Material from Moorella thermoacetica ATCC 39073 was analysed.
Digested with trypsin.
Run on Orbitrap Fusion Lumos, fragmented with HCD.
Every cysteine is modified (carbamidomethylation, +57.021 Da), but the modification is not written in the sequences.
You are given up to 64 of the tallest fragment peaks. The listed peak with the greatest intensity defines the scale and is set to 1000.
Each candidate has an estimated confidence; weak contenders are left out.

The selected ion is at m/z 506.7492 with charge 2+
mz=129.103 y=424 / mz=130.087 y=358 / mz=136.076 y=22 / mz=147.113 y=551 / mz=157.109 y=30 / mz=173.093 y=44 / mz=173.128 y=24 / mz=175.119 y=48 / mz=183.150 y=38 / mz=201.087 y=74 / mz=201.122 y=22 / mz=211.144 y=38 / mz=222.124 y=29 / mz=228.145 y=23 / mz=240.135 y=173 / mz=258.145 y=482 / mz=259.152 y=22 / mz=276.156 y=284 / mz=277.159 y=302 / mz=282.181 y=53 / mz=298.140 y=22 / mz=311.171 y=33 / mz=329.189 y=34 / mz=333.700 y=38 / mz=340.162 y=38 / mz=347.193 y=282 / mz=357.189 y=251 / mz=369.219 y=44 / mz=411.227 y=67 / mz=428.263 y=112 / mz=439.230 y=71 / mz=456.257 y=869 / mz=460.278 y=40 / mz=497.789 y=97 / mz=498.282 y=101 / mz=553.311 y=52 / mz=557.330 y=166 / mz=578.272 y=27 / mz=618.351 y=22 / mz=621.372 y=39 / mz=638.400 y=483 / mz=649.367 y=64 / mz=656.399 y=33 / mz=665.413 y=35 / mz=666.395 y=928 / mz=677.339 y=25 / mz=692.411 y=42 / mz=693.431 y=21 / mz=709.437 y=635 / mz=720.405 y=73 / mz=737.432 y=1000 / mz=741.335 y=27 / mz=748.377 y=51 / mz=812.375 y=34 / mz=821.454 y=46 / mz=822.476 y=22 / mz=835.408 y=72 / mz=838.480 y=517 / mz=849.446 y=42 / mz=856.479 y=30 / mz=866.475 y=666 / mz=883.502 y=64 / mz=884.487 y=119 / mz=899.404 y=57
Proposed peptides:
1) ISAYM(ox)QQR, 0.90
Intensity explained: 4% | Bonds covered: 5 of 7 | Neutral mass: 1011.484 Da
Ions assigned: [(835.408, "y7-CH4SO"), (899.404, "y7"), (748.377, "y6-CH4SO"), (175.119, "y1"), (812.375, "y6"), (157.109, "y1-H2O"), (741.335, "y5"), (578.272, "y4"), (677.339, "y5-CH4SO"), (173.128, "a2"), (201.122, "b2"), (136.076, "imm(Y)")]
Probable co-eluting peptide: RAEVPLAEK, 2+, precursor 506.79. Ions: y1 147.113, b2 228.145, y2 276.156, y3 347.193, b3 357.189, b4 456.257, y4 460.278, b5 553.311, y5 557.330, y6 656.399, b6 666.395, b7 737.432, y8 856.479, b8 866.475